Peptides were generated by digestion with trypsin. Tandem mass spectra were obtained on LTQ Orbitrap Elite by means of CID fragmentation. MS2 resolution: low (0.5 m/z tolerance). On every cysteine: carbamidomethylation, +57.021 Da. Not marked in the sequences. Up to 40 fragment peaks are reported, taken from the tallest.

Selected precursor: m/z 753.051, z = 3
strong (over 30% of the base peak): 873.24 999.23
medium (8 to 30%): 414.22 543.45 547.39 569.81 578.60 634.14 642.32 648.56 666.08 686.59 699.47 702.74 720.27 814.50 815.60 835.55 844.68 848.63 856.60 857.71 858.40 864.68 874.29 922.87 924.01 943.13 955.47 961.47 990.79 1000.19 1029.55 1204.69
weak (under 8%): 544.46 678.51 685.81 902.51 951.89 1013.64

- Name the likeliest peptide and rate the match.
  1. FLH[+15.9949]VPDTFEGHFDGVPVISK (good)

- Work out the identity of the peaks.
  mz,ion
414.22,b(3)
543.45,y(5)
544.46,y(5) 13C
578.60,y(11)++
642.32,y(6)
699.47,y(7)
814.50,y(8)
815.60,y(15)-H2O++
858.40,b(15)++
873.24,y(16)++
922.87,y(17)++
955.47,b(8)-H2O
961.47,y(9)
999.23,y(18)++

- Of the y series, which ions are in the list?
  y5, y6, y7, y8, y9, y11, y16, y17 and y18.

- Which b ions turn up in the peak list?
  b3 and b15.